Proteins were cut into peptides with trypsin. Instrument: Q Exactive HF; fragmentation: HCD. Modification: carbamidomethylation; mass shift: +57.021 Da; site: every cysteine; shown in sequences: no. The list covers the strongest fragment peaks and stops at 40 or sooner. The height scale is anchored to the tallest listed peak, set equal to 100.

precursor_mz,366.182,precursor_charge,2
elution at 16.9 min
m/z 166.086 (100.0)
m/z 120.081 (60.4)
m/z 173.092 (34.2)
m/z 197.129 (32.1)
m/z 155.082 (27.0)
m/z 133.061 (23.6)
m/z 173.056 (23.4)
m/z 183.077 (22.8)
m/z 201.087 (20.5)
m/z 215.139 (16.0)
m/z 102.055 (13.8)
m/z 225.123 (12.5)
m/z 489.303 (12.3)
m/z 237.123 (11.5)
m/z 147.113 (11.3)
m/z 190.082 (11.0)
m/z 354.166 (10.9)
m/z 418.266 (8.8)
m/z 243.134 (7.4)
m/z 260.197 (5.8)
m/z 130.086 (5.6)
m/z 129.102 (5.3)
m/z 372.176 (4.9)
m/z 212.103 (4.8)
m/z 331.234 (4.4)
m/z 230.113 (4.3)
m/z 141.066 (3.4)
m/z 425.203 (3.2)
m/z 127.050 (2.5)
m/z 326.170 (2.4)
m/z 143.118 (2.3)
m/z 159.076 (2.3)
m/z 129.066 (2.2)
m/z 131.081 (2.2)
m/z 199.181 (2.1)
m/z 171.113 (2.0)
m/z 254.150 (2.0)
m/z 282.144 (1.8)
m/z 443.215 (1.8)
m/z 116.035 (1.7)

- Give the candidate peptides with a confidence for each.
  ELEAVGN (confidence 0.98)

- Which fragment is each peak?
  m/z 102.055: a(1)
m/z 116.035: y(1)-NH3
m/z 133.061: y(1)
m/z 173.056: y(2)-NH3
m/z 190.082: y(2)
m/z 215.139: a(2)
m/z 225.123: b(2)-H2O
m/z 243.134: b(2)
m/z 354.166: b(3)-H2O
m/z 372.176: b(3)
m/z 425.203: b(4)-H2O
m/z 443.215: b(4)